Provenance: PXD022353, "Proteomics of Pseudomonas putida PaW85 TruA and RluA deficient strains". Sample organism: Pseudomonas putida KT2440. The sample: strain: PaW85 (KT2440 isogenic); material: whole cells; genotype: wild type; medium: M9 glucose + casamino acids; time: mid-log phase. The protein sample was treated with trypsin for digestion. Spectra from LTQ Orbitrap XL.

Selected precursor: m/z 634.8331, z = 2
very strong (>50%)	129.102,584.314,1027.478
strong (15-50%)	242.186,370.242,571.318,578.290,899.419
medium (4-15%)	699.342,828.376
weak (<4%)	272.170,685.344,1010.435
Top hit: LKQAEDPSQPR, toss-up; or IKQAEDPSQPR, toss-up
These differ only by I and L, which have the same mass.
Observed mass: 1267.652 Da
Explained peaks for the leading candidate:
ion	m/z
b2	242.186
y2	272.170
b3	370.242
y10^2	578.290
y5	584.314
b6	685.344
y6	699.342
y7	828.376
y8	899.419
y9-17	1010.435
y9	1027.478